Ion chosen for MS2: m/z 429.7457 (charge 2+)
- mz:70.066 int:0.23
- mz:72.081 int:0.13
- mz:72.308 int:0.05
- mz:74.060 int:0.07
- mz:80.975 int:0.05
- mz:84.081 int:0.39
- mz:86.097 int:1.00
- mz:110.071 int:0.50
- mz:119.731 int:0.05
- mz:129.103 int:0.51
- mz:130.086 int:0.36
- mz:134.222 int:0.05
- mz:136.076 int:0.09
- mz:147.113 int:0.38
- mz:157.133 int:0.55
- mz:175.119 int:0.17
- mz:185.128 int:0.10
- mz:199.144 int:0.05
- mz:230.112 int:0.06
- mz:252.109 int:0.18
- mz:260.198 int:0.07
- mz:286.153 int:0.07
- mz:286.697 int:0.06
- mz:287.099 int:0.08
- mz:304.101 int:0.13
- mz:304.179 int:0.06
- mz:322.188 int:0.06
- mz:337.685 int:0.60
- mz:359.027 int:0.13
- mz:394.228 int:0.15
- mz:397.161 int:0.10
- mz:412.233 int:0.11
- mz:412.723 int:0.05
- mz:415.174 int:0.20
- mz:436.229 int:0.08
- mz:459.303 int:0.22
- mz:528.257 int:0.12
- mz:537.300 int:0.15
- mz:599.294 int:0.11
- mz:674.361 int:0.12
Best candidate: ALHNYLK
Match probability: 0.99
Chemical formula: C40H63N11O10
Calculated mass: 857.4759 Da
Backbone bonds with an ion: 6 of 6
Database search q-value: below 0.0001
Measured neutral mass: 857.477 Da
Matched peaks:
84.081,K-NH3 immonium
86.097,L/I immonium
110.071,H immonium
129.103,y1-H2O
130.086,y1-NH3
136.076,Y immonium
147.113,y1
157.133,a2
185.128,b2
252.109,int(HN)
260.198,y2
304.179,b3-H2O
322.188,b3
337.685,y5(2+)
394.228,y6(2+)
415.174,int(HNY)
436.229,b4
528.257,int(LHNY)
537.300,y4
599.294,b5
674.361,y5

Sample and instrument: The sample is from Maribacter sp. MAR_2009_72. Sample details: strain: MAR_2009_72 (DSM 29384); material: cells; medium: HaHa_100V with 0.3 g/L casamino acids; treatment: galactose; dose: 2 g/L; time: harvest at OD600 0.25. Protein cleavage by trypsin. The mass spectrometer used was Q Exactive HF, with HCD as the fragmentation method.